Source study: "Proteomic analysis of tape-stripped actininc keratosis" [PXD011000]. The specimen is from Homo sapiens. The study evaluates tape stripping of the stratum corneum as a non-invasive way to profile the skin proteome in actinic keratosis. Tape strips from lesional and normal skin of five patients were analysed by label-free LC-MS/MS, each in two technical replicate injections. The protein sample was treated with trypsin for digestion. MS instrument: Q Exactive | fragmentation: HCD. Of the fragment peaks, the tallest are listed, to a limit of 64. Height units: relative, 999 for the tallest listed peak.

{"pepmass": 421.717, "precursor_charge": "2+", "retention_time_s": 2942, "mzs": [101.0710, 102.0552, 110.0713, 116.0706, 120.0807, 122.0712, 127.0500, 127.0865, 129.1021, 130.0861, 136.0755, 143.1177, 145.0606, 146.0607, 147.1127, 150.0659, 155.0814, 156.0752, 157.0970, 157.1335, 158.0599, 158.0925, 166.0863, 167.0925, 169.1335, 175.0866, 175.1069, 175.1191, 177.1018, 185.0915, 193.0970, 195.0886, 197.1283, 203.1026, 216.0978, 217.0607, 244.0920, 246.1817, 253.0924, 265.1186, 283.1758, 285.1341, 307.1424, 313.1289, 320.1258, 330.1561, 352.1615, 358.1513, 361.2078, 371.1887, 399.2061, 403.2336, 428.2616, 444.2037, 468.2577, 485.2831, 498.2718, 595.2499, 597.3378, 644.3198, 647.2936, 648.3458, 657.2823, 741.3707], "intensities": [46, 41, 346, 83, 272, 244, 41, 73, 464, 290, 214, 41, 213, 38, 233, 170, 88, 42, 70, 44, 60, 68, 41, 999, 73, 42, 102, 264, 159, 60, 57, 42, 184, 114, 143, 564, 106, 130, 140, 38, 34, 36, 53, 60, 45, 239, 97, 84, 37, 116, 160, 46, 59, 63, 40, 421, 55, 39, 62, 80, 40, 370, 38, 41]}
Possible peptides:
- H[+57.0215]YGPGVR, about even, 60%
- [+57.0215]-HYGPGVR, less likely, 30%
Localization is not certain.
Taxon: Homo sapiens
Peak identities (first sequence):
175.1191  y1
428.2616  y4
485.2831  y5
648.3458  y6
358.1513  b2
158.0925  y1-NH3
468.2577  y5-NH3
167.0925  a1
330.1561  a2
110.0713  Imm-H
136.0755  Imm-Y